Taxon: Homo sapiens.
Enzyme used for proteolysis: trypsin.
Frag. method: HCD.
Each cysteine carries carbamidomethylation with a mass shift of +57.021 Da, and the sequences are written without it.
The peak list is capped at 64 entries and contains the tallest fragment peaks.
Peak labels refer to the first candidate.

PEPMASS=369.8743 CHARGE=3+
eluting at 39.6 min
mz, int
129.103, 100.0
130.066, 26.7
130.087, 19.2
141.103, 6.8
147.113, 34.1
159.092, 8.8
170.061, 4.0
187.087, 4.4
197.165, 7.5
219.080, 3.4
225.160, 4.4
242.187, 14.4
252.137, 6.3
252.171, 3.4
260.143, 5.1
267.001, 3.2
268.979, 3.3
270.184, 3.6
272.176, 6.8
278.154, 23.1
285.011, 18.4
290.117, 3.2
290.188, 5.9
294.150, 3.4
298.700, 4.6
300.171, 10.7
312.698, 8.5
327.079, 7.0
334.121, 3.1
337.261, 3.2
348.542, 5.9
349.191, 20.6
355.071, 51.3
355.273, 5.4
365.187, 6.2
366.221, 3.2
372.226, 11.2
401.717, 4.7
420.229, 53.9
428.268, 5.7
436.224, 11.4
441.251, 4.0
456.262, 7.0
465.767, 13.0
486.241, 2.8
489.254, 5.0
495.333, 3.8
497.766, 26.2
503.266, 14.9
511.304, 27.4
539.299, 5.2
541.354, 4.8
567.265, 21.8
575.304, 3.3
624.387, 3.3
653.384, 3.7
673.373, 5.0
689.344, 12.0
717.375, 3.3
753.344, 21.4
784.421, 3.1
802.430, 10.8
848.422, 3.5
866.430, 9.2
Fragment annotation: 129.103 -> y1-H2O, 130.087 -> y1-NH3, 147.113 -> y1, 159.092 -> imm. W, 225.160 -> b2-NH3, 242.187 -> b2, 260.143 -> y2-H2O, 278.154 -> y2, 290.117 -> int. M[Oxidation]AA, 337.261 -> b3-H2O, 348.542 -> parent-CH4SO 3+, 349.191 -> y3, 355.273 -> b3, 420.229 -> y4, 428.268 -> int. KLW, 465.767 -> y8-CH4SO 2+, 489.254 -> y8-NH3 2+, 497.766 -> y8 2+, 503.266 -> y5-CH4SO, 541.354 -> b4, 567.265 -> y5, 575.304 -> int. KLWM[Oxidation], 624.387 -> b5-CH4SO, 689.344 -> y6-CH4SO, 753.344 -> y6, 802.430 -> y7-CH4SO, 866.430 -> y7
ID: LKLWM[Oxidation]AAMK
ID confidence: 0.98
Runners-up: none found
Formula: C51H86N12O11S2 | Calculated monoisotopic mass: 1106.5980 Da | Intensity explained: 60% | Backbone bonds with an ion: 8 of 8 | Order taken from the database: none